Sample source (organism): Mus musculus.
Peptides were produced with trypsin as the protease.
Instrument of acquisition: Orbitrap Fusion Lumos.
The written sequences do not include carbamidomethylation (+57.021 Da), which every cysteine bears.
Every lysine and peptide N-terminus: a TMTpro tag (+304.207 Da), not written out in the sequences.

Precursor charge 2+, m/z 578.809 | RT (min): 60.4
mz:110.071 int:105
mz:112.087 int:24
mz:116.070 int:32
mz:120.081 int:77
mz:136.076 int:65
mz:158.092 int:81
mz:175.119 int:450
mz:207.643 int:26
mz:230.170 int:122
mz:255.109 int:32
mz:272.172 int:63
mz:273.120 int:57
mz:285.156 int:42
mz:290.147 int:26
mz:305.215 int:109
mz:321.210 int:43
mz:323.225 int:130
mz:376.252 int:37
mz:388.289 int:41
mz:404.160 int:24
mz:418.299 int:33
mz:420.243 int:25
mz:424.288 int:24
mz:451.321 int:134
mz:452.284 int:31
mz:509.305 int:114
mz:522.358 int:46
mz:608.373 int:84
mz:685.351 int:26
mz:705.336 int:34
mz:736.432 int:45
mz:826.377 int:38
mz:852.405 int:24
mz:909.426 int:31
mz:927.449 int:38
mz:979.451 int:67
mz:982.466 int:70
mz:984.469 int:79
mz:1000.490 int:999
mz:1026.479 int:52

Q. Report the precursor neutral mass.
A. Applying (m/z − 1.00728) × 2 yields 1155.603 Da.

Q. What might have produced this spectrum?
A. FGVQMDR, secure

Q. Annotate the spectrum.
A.
112.087 → imm R-NH3
120.081 → imm F
158.092 → y1-NH3
175.119 → y1
273.120 → y2-NH3
285.156 → GVQ internal
290.147 → y2
305.215 → tag ion
404.160 → y3-NH3
424.288 → a1
452.284 → b1
509.305 → b2
608.373 → b3
705.336 → y6
736.432 → b4

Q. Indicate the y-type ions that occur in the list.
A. y1, y2 and y6.

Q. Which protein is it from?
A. Src substrate cortactin (Cttn, Q60598), residues 125 to 131.